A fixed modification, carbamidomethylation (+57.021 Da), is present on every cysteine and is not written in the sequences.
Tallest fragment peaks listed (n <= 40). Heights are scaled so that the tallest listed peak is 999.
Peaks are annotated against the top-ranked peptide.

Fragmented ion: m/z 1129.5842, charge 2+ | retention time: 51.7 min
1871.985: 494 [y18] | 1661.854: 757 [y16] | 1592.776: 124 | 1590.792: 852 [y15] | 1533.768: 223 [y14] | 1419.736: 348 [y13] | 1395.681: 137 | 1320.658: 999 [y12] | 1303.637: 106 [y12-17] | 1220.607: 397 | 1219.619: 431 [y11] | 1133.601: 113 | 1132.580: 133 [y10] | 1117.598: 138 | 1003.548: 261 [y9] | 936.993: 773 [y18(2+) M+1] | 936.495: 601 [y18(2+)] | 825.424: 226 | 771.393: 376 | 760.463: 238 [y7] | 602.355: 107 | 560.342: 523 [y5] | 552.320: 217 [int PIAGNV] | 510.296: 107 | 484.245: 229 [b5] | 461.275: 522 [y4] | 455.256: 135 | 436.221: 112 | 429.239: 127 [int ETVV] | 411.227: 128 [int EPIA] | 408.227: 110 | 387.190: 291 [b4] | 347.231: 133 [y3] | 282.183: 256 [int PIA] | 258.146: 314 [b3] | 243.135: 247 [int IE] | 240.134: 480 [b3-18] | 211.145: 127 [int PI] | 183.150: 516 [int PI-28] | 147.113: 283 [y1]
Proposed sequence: GSIEPIAGNVTSENETVVNTVK
Conf.: very strong, 99%
Not ruled out: n/a
Mods: none
Molecular formula: C95H160N26O37
Monoisotopic mass: 2257.1438 Da
Precursor error: +4.5 ppm
Matched intensity: 84%
Protein match: 2',3'-cyclic-nucleotide 2'-phosphodiesterase (cpdB, A0AAP7N606)
Precursor neutral mass: 2257.154 Da
Stretches of unproven order: G1-I3, N14-E15, T16-V17, T20-V21

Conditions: Taxon: Bacillus amyloliquefaciens. Shotgun proteomic profiling of the secreted proteins of the biocontrol strain Bacillus amyloliquefaciens Ba168 to identify antimicrobial proteins active against apple blue mold (Penicillium expansum). A single culture supernatant protein sample was analysed; no comparative groups. The proteins had been digested by trypsin. Mass spectrometer: Q Exactive.